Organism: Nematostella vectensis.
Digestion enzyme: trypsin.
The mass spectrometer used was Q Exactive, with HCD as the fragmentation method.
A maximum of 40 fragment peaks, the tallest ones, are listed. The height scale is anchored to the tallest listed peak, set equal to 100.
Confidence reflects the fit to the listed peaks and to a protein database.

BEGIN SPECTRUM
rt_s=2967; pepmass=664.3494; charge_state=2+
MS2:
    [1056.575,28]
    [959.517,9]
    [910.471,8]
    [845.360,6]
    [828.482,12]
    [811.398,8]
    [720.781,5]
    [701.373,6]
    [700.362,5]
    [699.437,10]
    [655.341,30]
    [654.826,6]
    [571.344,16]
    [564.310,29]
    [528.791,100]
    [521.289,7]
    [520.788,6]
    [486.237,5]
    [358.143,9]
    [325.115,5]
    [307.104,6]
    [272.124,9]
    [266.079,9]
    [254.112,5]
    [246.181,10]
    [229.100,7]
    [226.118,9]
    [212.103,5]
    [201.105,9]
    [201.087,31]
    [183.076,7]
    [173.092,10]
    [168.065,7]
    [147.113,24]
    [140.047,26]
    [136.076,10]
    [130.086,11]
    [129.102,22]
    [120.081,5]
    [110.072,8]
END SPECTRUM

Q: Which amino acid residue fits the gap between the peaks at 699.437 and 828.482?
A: That is a gap of 129.045, so it matches glutamate (E) (residue mass 129.043).

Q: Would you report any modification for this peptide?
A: Modifications to report: none.

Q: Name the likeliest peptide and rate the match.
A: EAAPMEKPEVVK
Chance of being right: 99%
Could also be: none in contention

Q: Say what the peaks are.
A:
y1-H2O: 129.102
y1-NH3: 130.086
y1: 147.113
a2: 173.092
b2-H2O: 183.076
b2: 201.087
internal PM-CO: 201.105
internal PM: 229.100
y2: 246.181
b3-H2O: 254.112
b3: 272.124
internal PME: 358.143
internal PMEK: 486.237
y9^2+: 528.791
y10^2+: 564.310
y5: 571.344
precursor-H2O^2+: 655.341
y6: 699.437
y7: 828.482
y8: 959.517
y9: 1056.575

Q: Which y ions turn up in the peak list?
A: y1, y2, y5, y6, y7, y8, y9 and y10.

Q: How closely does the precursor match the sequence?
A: That is an error of -0.8 ppm, since the calculated m/z is 664.3499.

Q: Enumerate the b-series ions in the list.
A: b2 and b3.

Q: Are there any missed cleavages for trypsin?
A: Zero.